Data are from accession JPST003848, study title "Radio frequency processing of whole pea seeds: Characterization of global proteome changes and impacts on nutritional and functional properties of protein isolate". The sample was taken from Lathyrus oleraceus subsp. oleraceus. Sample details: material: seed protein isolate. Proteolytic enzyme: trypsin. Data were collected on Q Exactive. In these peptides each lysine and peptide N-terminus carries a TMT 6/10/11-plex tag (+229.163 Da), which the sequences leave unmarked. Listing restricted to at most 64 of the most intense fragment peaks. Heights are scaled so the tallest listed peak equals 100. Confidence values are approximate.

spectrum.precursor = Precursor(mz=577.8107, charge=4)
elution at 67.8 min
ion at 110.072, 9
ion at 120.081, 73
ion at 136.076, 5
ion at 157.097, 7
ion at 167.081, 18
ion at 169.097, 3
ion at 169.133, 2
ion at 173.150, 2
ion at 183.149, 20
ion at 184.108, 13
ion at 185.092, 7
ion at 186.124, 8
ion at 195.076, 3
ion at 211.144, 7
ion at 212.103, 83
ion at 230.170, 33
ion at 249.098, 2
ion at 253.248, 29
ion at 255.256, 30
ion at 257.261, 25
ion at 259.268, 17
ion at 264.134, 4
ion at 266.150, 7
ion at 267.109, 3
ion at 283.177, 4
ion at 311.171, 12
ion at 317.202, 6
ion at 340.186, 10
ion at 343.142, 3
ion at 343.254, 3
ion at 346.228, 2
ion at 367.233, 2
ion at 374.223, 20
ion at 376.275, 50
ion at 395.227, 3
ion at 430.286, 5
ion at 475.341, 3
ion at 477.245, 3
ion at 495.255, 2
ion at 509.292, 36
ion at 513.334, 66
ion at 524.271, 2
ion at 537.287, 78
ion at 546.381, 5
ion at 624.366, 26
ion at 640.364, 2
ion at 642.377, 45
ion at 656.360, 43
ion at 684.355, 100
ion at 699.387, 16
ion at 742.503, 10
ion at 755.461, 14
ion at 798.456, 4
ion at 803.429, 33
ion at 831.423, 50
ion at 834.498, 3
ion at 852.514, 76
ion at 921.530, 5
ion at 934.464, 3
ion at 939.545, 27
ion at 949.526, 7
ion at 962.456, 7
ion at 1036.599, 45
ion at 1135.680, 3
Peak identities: y1 at 376.275 | y2 at 513.334 | y3 at 642.377 | y4 at 755.461 | y5 at 852.514 | y6 at 939.545 | y7 at 1036.599 | b1 at 317.202 | b2 at 374.223 | b3 at 537.287 | b4 at 684.355 | b5 at 831.423 | b6 at 962.456 | y3-H2O at 624.366 | y5-H2O at 834.498 | y6-H2O at 921.530 | a2 at 346.228 | a3 at 509.292 | a4 at 656.360 | a5 at 803.429 | a6 at 934.464 | int PS-CO at 157.097 | int PS-H2O at 167.081 | int PI-CO at 183.149 | int PN-CO at 184.108 | int PS at 185.092 | int PI at 211.144 | int PN at 212.103 | int EH-H2O at 249.098 | int EH at 267.109 | int PNV at 311.171 | int PIE at 340.186 | int MPN at 343.142 | int PSPI at 395.227 | int PIEH at 477.245 | int PNVPS at 495.255 | int PSPIE at 524.271 | immonium H at 110.072 | immonium F at 120.081 | immonium Y at 136.076 | cleaved tag at 230.170
Call: SGYFFMPNVPSPIEHK 99%
Error: +0.4 ppm; Share of listed intensity explained: 85%; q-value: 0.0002; Protein: Oil body-associated protein 1A (KIW84_052913, A0A9D4WRN6); Protein's organism: Pisum sativum; Precursor neutral mass: 2307.214 Da; Order taken from the database: P7-V9